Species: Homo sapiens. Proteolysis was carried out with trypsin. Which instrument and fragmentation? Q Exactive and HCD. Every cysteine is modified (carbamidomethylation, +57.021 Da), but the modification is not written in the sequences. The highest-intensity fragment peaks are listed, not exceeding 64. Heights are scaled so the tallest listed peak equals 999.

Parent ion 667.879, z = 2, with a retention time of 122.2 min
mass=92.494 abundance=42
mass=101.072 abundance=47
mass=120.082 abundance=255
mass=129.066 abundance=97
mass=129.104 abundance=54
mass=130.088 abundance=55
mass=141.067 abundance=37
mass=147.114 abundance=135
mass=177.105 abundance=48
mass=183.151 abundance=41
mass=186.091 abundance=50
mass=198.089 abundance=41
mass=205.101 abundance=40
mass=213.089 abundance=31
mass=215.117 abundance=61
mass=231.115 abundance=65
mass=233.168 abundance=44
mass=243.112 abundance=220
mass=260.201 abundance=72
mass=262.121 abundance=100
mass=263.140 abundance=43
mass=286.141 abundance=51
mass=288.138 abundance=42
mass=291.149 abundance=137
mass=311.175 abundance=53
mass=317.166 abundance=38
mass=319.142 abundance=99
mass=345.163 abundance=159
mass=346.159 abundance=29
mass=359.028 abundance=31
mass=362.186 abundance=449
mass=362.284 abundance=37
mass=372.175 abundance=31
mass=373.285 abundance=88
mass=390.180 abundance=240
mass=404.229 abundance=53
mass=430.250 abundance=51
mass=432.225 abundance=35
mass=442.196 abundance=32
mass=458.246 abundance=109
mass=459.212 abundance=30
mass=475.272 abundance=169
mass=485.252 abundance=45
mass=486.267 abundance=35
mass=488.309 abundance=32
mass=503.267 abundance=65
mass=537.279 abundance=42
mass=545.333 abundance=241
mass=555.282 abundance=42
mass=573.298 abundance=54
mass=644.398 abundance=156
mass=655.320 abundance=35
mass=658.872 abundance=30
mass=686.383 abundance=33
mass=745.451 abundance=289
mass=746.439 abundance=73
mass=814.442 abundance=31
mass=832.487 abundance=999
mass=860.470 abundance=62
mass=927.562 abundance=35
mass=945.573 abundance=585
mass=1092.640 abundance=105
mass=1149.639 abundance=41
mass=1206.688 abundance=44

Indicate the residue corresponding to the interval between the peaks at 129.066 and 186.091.
Gap: 57.025 | Match: glycine (G) | Residue mass: 57.021

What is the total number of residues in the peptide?
The peptide is 14 residues long.

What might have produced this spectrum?
AGGGFLSTVGDLLK
Estimated confidence: confident

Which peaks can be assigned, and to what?
a2 at 101.072; imm. F at 120.082; b2 at 129.066; y1-H2O at 129.104; y1-NH3 at 130.088; y1 at 147.114; internal-GF-CO at 177.105; b3 at 186.091; internal-GF at 205.101; a4 at 215.117; b4 at 243.112; y2 at 260.201; internal-GGF at 262.121; internal-GDL at 286.141; internal-GGGF at 319.142; a5 at 362.186; b5-H2O at 372.175; y3 at 373.285; b5 at 390.180; a6 at 475.272; b6-H2O at 485.252; y4 at 488.309; b6 at 503.267; y5 at 545.333; y6 at 644.398; precursor-H2O^2 at 658.872; y7 at 745.451; y8 at 832.487; y9-H2O at 927.562; y9 at 945.573; y10 at 1092.640; y12 at 1206.688

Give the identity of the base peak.
Peak at m/z 832.487, assigned y8: the last 8 residues (STVGDLLK), charge 1+.

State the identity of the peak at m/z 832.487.
The peak at m/z 832.487 belongs to y8, i.e. the last 8 residues (STVGDLLK), charge 1+.